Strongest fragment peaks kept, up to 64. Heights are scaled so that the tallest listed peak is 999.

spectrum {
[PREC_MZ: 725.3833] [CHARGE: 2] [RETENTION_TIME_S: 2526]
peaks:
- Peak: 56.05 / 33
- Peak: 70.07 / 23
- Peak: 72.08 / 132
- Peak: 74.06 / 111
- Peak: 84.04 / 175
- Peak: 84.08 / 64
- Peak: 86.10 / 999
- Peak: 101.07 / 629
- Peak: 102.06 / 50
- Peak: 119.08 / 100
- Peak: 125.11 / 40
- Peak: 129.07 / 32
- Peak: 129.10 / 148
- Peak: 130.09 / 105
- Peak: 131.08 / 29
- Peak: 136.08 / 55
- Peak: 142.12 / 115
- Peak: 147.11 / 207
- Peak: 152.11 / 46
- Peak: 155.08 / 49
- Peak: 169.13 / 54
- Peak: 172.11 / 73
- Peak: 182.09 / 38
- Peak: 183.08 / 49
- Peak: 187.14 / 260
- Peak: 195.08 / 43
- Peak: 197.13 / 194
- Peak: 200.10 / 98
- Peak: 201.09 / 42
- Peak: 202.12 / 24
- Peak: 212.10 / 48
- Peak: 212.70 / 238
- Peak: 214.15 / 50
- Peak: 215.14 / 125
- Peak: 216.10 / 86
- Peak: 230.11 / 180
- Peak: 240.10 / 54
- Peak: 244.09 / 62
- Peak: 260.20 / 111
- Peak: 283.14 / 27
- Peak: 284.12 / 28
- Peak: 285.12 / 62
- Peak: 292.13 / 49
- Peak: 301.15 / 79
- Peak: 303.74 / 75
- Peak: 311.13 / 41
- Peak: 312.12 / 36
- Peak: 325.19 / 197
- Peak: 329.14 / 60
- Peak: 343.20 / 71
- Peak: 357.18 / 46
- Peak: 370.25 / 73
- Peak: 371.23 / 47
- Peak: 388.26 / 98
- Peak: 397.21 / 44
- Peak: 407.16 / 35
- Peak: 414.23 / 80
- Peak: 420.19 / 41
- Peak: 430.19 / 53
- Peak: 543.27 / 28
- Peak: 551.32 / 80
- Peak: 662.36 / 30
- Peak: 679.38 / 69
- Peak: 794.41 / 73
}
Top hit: LTQAEIDQYQIK - 0.99
PTMs: none | Share of listed intensity explained: 80% | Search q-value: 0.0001 | Observed mass: 1448.752 Da | Residues the ladder does not order: L1-T2
What each peak is: Imm-L/I at 86.10, Imm-Q at 101.07, a2 at 187.14, y1 at 147.11, b3-H2O at 325.19, b2-H2O at 197.13, TQ internal at 230.11, Imm-E-H2O at 84.04, y1-H2O at 129.10, b2 at 215.14, y2 at 260.20, Imm-T at 74.06, y1-NH3 at 130.09, QA internal at 200.10, y3 at 388.26, DQ-CO internal at 216.10, y4 at 551.32, b4 at 414.23, TQA internal at 301.15, y6 at 794.41, y3-H2O at 370.25, QA-CO internal at 172.11, b3 at 343.20, y5 at 679.38, Imm-K-NH3 at 84.08, DQ internal at 244.09, QAE internal at 329.14, Imm-Y at 136.08, TQAE internal at 430.19, Imm-E at 102.06, AE-H2O internal at 183.08, QY internal at 292.13, TQ-H2O internal at 212.10, y3-NH3 at 371.23, IDQ internal at 357.18, b4-NH3 at 397.21, AE internal at 201.09, QAE-H2O internal at 311.13, QYQ internal at 420.19, DQY internal at 407.16, y5-NH3 at 662.36, b5 at 543.27, TQA-H2O internal at 283.14, TQ-CO internal at 202.12

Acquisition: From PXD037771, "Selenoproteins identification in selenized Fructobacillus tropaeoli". Species: Fructobacillus tropaeoli. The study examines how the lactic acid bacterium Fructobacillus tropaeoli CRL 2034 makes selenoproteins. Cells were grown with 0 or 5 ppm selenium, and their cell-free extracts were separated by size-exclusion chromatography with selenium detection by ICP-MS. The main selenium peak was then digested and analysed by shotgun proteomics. Sample details: strain: CRL 2034; material: cell-free extract; medium: MRSf; time: 24 h growth; extract: size-exclusion chromatography selenium peak fraction, trypsin digest. For digestion, trypsin was used. Peptides were fragmented with HCD and the spectra were recorded on Q Exactive HF.